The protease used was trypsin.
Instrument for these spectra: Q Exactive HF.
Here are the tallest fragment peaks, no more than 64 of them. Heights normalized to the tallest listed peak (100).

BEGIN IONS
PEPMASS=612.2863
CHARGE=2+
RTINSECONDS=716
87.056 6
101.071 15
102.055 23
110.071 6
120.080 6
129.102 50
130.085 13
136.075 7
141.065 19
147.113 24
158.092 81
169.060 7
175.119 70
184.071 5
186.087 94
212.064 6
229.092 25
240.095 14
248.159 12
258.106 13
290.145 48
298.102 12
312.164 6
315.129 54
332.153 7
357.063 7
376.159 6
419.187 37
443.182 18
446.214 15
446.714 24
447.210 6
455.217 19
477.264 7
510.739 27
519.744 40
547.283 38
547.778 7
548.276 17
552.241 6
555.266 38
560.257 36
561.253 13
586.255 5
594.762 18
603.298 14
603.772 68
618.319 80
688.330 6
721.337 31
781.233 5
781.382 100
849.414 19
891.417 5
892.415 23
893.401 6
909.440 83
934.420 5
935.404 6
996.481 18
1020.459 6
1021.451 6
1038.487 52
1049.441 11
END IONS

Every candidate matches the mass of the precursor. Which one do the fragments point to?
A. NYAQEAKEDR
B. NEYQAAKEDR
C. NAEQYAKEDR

Option C, NAEQYAKEDR.

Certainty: near certain, 99%
Peak annotations: 175.119 y1, 290.145 y2, 419.187 y3, 547.283 y4, 618.319 y5, 781.382 y6, 909.440 y7, 1038.487 y8, 519.744 y8(2+), 555.266 y9(2+), 186.087 b2, 315.129 b3, 443.182 b4, 934.420 b8, 1049.441 b9, 892.415 y7-17, 446.214 y7-18(2+), 446.714 y7-17(2+), 1021.451 y8-17, 510.739 y8-18(2+), 169.060 b2-17, 298.102 b3-17, 87.056 a1, 158.092 a2, 603.772 p-17(2+), 240.095 EQ-18 internal, 258.106 EQ internal, 101.071 imm. Q, 102.055 imm. E, 136.075 imm. Y